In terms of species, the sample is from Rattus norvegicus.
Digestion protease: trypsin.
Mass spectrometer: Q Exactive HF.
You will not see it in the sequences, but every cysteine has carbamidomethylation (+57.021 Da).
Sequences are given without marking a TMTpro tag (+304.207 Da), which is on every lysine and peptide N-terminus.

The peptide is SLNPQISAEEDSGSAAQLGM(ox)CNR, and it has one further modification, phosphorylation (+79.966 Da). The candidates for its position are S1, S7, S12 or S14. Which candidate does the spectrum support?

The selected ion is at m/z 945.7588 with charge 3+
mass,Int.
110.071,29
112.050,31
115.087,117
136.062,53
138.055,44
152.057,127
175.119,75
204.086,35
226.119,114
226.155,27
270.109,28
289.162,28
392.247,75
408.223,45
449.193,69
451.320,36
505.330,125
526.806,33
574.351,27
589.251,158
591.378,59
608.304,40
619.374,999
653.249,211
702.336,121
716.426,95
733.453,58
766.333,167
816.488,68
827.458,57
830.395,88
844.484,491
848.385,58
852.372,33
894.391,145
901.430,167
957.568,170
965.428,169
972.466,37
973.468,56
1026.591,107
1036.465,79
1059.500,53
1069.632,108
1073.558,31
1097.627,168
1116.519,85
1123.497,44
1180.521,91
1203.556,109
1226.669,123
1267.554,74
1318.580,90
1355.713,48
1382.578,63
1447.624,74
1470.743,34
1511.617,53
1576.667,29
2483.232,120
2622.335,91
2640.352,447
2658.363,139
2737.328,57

The modification is on S7: SLNPQIS(ph)AEEDSGSAAQLGM(ox)CNR. Localization to S7 is in line with y12 at 1267.554, y13 at 1382.578 and y14 at 1511.617; localization to S12 is not. Evidence: b3 at 619.374, b5 at 844.484 and b6 at 957.568. Fits S7. Does not fit S1. It is S7, and not S14, that fits y11 at 1180.521, y12 at 1267.554 and y13 at 1382.578.

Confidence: almost certain
Fragment ions: 175.119 [y1], 226.119 [internal-PQ], 289.162 [y2], 392.247 [b1], 449.193 [y3], 505.330 [b2], 589.251 [y5-CH4SO], 591.378 [a3], 619.374 [b3], 653.249 [y5], 702.336 [y6-CH4SO], 716.426 [b4], 766.333 [y6], 816.488 [a5], 827.458 [b5-NH3], 830.395 [y7-CH4SO], 844.484 [b5], 894.391 [y7], 901.430 [y8-CH4SO], 957.568 [b6], 965.428 [y8], 972.466 [y9-CH4SO], 1026.591 [b7-H3PO4], 1036.465 [y9], 1059.500 [y10-CH4SO], 1097.627 [b8-H3PO4], 1116.519 [y11-CH4SO], 1123.497 [y10], 1180.521 [y11], 1203.556 [y12-CH4SO], 1226.669 [b9-H3PO4], 1267.554 [y12], 1318.580 [y13-CH4SO], 1355.713 [b10-H3PO4], 1382.578 [y13], 1447.624 [y14-CH4SO], 1470.743 [b11-H3PO4], 1511.617 [y14], 1576.667 [y15-CH4SO]